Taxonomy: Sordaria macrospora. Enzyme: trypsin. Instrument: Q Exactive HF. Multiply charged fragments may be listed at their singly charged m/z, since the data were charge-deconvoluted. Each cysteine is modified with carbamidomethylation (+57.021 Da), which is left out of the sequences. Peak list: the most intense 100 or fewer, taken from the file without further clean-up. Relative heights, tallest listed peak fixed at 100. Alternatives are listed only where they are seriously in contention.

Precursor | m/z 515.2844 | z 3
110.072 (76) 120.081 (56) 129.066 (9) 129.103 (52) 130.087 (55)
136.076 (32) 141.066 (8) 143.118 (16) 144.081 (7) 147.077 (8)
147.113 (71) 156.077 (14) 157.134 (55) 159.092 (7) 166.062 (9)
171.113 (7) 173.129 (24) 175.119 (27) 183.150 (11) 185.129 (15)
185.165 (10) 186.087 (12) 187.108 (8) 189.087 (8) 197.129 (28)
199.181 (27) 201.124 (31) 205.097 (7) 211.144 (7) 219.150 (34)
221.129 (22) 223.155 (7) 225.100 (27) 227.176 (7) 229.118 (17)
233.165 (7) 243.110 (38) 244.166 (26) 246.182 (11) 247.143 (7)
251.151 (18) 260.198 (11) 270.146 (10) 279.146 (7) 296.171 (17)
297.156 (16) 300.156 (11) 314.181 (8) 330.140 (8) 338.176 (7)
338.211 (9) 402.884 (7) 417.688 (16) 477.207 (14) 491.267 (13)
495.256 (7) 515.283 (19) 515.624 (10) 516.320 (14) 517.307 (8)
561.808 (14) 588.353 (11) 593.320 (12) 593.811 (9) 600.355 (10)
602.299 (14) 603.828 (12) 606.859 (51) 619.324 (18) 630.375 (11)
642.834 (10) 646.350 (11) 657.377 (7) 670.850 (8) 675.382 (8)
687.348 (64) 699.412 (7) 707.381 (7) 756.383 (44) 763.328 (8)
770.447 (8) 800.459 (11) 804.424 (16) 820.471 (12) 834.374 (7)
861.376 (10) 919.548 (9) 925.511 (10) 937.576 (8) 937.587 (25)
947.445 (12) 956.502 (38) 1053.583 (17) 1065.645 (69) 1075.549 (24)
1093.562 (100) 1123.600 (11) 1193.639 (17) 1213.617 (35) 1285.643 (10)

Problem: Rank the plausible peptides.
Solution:
1) (-17.03)-QLLIHSIHQCAIK (prob. 0.99)

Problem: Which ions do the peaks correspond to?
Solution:
110.072 imm. H
129.103 y_1-18
130.087 y_1-17
147.113 y_1
197.129 a_2
260.198 y_2
338.211 b_3
402.884 y_10(3+)
491.267 y_4
515.283 parent(3+)
588.353 b_5
602.299 y_5-17
603.828 y_10(2+)
619.324 y_5
642.834 b_11(2+)
657.377 b_6-18
675.382 b_6
756.383 y_6
956.502 y_8
1053.583 b_9
1075.549 y_9-18
1093.562 y_9
1213.617 b_10